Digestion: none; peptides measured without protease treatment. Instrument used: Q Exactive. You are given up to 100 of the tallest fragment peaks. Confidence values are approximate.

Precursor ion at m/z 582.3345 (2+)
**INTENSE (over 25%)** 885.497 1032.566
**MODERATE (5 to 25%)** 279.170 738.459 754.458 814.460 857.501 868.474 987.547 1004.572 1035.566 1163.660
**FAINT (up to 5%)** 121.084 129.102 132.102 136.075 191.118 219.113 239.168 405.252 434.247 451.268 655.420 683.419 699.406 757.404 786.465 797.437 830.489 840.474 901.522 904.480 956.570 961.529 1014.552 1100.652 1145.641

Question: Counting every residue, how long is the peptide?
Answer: It has 10 residues.

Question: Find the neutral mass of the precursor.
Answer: 1162.654 Da, the result of (m/z minus 1.00728) times 2.

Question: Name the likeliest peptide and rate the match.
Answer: KPRTSLMAFL (prob. 0.99)

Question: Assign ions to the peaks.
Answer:
y1: 132.10
internal AF-CO: 191.12
internal AF: 219.11
y2: 279.17
b8-H2O^2: 434.25
a6: 655.42
b6: 683.42
a7: 786.47
b7-NH3: 797.44
b7: 814.46
a8: 857.50
b8-NH3: 868.47
b8: 885.50
a9: 1004.57
b9-H2O: 1014.55
b9: 1032.57
y9: 1035.57
p: 1163.66

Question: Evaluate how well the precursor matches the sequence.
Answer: The deviation from the calculated m/z of 582.3339 is +1.0 ppm.

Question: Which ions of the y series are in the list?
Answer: y1, y2 and y9.

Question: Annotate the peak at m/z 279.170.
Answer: m/z 279.170 represents y2, namely the last 2 residues (FL), charge 1+.